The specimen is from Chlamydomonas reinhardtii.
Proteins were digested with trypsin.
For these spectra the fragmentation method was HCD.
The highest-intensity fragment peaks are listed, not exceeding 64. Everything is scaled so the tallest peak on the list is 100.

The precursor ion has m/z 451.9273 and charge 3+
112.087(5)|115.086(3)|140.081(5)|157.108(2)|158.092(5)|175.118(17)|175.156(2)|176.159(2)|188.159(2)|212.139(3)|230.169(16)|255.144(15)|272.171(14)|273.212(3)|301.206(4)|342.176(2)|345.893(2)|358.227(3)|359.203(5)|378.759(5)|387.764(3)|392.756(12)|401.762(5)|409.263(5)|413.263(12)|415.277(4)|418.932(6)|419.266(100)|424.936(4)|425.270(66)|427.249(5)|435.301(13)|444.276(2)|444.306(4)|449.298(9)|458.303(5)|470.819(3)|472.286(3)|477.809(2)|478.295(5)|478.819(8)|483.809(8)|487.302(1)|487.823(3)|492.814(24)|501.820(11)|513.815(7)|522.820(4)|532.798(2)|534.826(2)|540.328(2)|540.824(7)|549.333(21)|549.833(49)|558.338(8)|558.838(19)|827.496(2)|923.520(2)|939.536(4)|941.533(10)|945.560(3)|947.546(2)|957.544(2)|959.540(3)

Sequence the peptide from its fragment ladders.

The precursor m/z of 451.9273 at charge 3+ translates to a neutral mass of 1352.760 Da.

y ladder (C-terminus first), start = water + proton (19.018):
y1 175.118: +156.100 = R
y2 272.171: +97.053 = P
y3 359.203: +87.032 = S
y4 472.286: +113.083 = L/I
Mass difference, last y ion to MH+: 881.48 = an open gap

Take a proton (1.007) as the start and read the b series from the N-terminus:
b1 301.206: +300.199 = A with the terminal +229.16
b2 358.227: +57.021 = G

Across the two ladders, b 358.227 to the complement of y 472.286: 524.26 = an open gap

Together the steps give [TMT6plex]-AG(524.26 Da)LSPR, with each open stretch written as its mass. L is written for L/I.

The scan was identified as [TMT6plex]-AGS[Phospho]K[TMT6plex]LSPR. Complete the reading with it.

S[Phospho]K[TMT6plex] accounts for the 524.26 gap (calc. 524.256).
The peptide's calculated mass is 1352.758 Da.

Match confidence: 99%
Annotation:
mz,ion
175.118,y1
272.171,y2
359.203,y3
472.286,y4
415.277,y5++
301.206,b1
358.227,b2
157.108,y1-H2O
158.092,y1-NH3
255.144,y2-NH3
342.176,y3-NH3
478.295,y7-H3PO4++
427.249,b3-H3PO4
392.756,b4-H3PO4++
449.298,b5-H3PO4++
492.814,b6-H3PO4++
532.798,b6-H2O++
273.212,a1
419.266,prec-H3PO4+++
112.087,immonium R-NH3
230.169,cleaved tag